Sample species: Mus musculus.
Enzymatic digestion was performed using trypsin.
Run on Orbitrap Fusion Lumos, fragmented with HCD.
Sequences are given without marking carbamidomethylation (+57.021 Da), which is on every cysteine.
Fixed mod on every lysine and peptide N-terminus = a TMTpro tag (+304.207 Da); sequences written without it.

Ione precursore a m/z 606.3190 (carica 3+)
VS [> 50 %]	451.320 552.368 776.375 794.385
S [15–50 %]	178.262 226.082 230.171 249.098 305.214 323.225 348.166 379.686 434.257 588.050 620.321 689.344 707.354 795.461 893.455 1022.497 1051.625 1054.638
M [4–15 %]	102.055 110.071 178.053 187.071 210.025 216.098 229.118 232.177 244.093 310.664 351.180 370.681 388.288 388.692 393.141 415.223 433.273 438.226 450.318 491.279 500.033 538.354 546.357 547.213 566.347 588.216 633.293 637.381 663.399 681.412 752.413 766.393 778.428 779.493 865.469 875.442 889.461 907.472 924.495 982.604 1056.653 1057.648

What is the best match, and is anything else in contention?
EGESSVENETK (confident)

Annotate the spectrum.
102.055 (E immonium) | 187.071 (internal GE) | 216.098 (internal EN-28) | 226.082 (internal EN-18) | 229.118 (internal VE) | 244.093 (internal EN) | 305.214 (tag ion) | 434.257 (b1) | 451.320 (y1) | 491.279 (b2) | 552.368 (y2) | 620.321 (b3) | 663.399 (y3-18) | 681.412 (y3) | 689.344 (b4-18) | 707.354 (b4) | 766.393 (a5) | 776.375 (b5-18) | 778.428 (y4-17) | 794.385 (b5) | 795.461 (y4) | 875.442 (b6-18) | 893.455 (b6) | 907.472 (y5-17) | 924.495 (y5) | 1022.497 (b7)

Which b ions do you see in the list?
b1, b2, b3, b4, b5, b6 and b7.

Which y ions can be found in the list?
y1, y2, y3, y4 and y5.

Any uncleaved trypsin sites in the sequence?
None present.

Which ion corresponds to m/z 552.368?
m/z 552.368 corresponds to y2, i.e. the last 2 residues (TK), charge 1+.